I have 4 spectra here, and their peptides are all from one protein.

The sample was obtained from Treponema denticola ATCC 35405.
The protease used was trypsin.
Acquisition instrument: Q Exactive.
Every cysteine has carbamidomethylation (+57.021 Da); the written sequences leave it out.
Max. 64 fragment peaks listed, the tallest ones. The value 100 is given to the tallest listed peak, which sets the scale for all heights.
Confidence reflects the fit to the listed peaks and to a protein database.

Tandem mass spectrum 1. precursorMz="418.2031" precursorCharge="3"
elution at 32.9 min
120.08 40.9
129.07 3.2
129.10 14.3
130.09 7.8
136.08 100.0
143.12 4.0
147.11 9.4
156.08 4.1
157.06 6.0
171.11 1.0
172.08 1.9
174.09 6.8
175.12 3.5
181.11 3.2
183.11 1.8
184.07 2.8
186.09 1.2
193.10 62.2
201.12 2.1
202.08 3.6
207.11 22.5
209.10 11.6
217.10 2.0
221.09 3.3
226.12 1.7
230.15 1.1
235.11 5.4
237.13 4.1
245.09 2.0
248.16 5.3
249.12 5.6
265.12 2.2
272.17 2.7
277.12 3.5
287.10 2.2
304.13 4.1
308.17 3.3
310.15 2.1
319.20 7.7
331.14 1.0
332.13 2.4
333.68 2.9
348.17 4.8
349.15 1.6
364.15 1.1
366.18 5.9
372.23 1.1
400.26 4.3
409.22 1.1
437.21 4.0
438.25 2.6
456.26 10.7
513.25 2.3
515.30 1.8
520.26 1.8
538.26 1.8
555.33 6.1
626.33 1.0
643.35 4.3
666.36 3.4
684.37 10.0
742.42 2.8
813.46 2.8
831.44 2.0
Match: GYNSFEVHATK
Assignment confidence: secure, 99%
Explained peaks:
  136.08 imm(Y)
  193.10 a2
  120.08 imm(F)
  207.11 internal-SF-CO
  129.10 y1-H2O
  209.10 internal-HA
  456.26 y4
  684.37 y6
  147.11 y1
  130.09 y1-NH3
  319.20 y3
  174.09 internal-NS-CO
  555.33 y5
  366.18 internal-EVH
  249.12 internal-FE-CO
  235.11 internal-SF
  248.16 y2
  348.17 internal-EVH-H2O
  237.13 internal-VH
  437.21 internal-EVHA
  202.08 internal-NS
  277.12 internal-FE
  666.36 y6-H2O
  308.17 internal-VHA
  221.09 b2
  181.11 internal-HA-CO
  333.68 y6-H2O²⁺
  184.07 internal-NS-H2O
  438.25 y4-H2O
  513.25 internal-FEVH
  310.15 internal-HAT
  217.10 internal-SF-H2O
  831.44 y7
  349.15 internal-NSF
  409.22 internal-VHAT
  230.15 y2-H2O
  364.15 internal-SFE
  331.14 internal-NSF-H2O

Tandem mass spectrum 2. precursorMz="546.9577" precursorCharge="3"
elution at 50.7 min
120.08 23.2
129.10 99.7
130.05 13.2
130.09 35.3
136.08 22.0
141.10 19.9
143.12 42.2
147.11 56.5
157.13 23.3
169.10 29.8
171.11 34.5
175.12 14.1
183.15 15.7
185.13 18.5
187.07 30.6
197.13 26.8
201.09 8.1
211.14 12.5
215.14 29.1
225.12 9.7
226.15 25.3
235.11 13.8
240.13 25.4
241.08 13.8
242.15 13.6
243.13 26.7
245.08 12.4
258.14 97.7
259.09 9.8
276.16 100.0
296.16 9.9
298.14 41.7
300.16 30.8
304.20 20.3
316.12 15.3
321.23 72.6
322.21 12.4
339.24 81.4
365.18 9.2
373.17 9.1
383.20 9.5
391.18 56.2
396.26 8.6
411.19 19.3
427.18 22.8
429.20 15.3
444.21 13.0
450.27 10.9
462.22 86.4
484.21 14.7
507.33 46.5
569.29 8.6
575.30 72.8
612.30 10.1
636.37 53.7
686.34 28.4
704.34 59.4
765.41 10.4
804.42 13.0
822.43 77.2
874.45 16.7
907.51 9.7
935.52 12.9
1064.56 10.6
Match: KPIPAEEGLELADEK
Assignment confidence: secure, 99%
Explained peaks:
  276.16 y2
  129.10 y1-H2O
  258.14 y2-H2O
  462.22 y4
  339.24 b3
  822.43 b8
  575.30 y5
  321.23 b3-H2O
  704.34 y6
  147.11 y1
  391.18 y3
  636.37 b6
  507.33 b5
  143.12 internal-GL-CO
  298.14 internal-PAE
  130.09 y1-NH3
  171.11 internal-GL
  300.16 internal-EGL
  187.07 internal-EG
  169.10 internal-PA
  215.14 internal-LE-CO
  686.34 y6-H2O
  243.13 internal-LE
  226.15 b2
  157.13 internal-LA-CO
  427.18 internal-PAEE
  141.10 internal-PA-CO
  185.13 internal-LA
  874.45 y8
  183.15 internal-PI-CO
  429.20 internal-EEGL
  316.12 internal-EEG
  241.08 internal-EE-H2O
  804.42 b8-H2O
  444.21 y4-H2O
  935.52 b9
  211.14 internal-PI
  245.08 internal-DE
  322.21 b3-NH3
  1064.56 b10
  765.41 b7
  259.09 internal-EE
  225.12 internal-LE-H2O
  373.17 y3-H2O
  201.09 internal-AE

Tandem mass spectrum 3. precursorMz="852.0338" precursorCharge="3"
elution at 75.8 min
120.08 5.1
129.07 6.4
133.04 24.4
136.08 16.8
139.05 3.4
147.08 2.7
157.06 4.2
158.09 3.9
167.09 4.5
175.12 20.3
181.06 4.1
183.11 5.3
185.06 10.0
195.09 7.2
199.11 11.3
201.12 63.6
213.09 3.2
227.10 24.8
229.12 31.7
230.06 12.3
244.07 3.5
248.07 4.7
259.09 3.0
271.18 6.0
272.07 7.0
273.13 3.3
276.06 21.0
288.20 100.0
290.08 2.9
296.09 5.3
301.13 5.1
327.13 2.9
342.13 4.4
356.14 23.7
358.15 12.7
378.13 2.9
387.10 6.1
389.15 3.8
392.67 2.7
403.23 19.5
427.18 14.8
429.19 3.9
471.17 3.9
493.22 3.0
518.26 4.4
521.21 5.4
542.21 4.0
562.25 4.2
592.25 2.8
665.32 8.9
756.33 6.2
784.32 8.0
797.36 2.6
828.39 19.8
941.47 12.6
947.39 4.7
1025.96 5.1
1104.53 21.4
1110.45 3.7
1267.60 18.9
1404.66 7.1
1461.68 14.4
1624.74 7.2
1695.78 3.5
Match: VECDPEEAYGHYYIYFDDLR
Assignment confidence: secure, 99%
Explained peaks:
  288.20 y2
  201.12 a2
  229.12 b2
  227.10 internal-PE
  133.04 imm(C(cam))
  356.14 internal-PEE
  1104.53 y8
  276.06 internal-CD
  175.12 y1
  828.39 y6
  403.23 y3
  1267.60 y9
  136.08 imm(Y)
  427.18 internal-PEEA
  1461.68 y11
  358.15 internal-YGH
  941.47 y7
  199.11 internal-PE-CO
  665.32 y5
  1624.74 y12
  195.09 internal-GH
  1404.66 y10
  272.07 internal-EC-H2O
  271.18 y2-NH3
  521.21 internal-YGHY
  120.08 imm(F)
  301.13 internal-HY
  1025.96 y16²⁺
  248.07 internal-CD-CO
  167.09 internal-GH-CO
  342.13 internal-DPE
  518.26 y4
  471.17 internal-DPEE
  429.19 internal-AYGH
  158.09 y1-NH3
  389.15 b3
  1695.78 y13
  273.13 internal-HY-CO
  213.09 internal-DP
  259.09 internal-EE
  290.08 internal-EC
  327.13 internal-YY
  378.13 internal-FDD

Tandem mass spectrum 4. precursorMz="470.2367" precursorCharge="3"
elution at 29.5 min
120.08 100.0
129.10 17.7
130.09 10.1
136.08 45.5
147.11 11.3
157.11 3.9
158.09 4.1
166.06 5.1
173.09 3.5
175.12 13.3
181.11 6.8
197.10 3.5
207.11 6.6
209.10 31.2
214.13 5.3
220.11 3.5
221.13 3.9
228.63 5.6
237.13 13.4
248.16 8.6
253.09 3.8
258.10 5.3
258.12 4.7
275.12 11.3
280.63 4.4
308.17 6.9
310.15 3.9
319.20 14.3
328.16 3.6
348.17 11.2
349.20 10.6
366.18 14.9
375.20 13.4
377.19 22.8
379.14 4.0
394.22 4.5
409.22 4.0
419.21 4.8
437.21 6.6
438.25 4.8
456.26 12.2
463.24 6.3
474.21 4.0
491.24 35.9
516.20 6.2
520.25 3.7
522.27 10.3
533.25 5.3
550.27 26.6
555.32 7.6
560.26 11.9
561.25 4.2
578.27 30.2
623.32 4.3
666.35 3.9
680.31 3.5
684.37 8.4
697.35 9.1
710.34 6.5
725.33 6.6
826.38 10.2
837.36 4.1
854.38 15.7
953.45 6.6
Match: RGYNSFEVHATK
Assignment confidence: secure, 99%
Explained peaks:
  120.08 imm(F)
  136.08 imm(Y)
  491.24 b4
  209.10 internal-HA
  578.27 b5
  550.27 a5
  377.19 b3
  129.10 y1-H2O
  854.38 b7
  366.18 internal-EVH
  319.20 y3
  237.13 internal-VH
  456.26 y4
  560.26 b5-H2O
  147.11 y1
  348.17 internal-EVH-H2O
  349.20 a3
  826.38 a7
  130.09 y1-NH3
  697.35 a6
  248.16 y2
  684.37 y6
  555.32 y5
  308.17 internal-VHA
  181.11 internal-HA-CO
  437.21 internal-EVHA
  953.45 b8
  725.33 b6
  463.24 a4
  228.63 y4²⁺
  214.13 b2
  438.25 y4-H2O
  280.63 b5-H2O²⁺
  837.36 b7-NH3
  409.22 internal-VHAT
  474.21 b4-NH3
  666.35 y6-H2O
  310.15 internal-HAT
  173.09 internal-AT
  197.10 b2-NH3

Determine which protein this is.
Flagellar filament outer layer protein FlaA, putative (TDE_1409, Q73MU8).

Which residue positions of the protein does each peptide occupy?
KPIPAEEGLELADEK (85-99), RGYNSFEVHATK (110-121), GYNSFEVHATK (111-121), VECDPEEAYGHYYIYFDDLR (207-226).

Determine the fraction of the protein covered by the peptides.
19% (47 of 246 residues).